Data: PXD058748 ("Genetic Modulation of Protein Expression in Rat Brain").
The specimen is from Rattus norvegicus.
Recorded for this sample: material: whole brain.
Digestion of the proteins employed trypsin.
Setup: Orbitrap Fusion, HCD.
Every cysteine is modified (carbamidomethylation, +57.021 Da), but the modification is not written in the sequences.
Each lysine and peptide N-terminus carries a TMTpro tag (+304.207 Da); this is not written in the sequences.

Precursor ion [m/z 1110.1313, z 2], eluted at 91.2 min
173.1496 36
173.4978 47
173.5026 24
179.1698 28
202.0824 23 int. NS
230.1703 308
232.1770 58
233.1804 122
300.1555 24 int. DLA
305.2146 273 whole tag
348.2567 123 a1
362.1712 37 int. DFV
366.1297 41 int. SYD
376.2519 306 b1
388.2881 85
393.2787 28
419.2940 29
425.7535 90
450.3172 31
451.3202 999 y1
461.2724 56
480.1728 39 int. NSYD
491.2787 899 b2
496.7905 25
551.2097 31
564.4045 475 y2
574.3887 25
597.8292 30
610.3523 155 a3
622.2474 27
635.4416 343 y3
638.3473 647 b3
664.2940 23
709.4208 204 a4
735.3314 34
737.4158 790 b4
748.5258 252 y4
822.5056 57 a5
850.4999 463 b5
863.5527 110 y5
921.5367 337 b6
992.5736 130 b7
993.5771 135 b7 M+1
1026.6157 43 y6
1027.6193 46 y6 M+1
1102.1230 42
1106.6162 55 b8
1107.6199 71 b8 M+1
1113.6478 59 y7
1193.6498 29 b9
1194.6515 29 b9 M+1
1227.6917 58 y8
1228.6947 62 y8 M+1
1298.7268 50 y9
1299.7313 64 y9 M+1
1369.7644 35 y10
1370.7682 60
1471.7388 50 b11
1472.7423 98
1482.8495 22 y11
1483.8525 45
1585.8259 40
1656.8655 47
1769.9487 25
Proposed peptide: ADFVLAANSYDLAIK
Assignment confidence: near certain, 99%
Modifications: only the fixed ones; Formula: C90[13C]14H165N19[15N]4O29; Calculated monoisotopic mass: 2218.2495 Da; Mass error: -0.6 ppm; Share of listed intensity explained: 83%; Bond coverage: 14 of 14; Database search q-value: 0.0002; Organism: Rattus norvegicus; Precursor neutral mass: 2218.248 Da; Order not fixed by the main ion series: none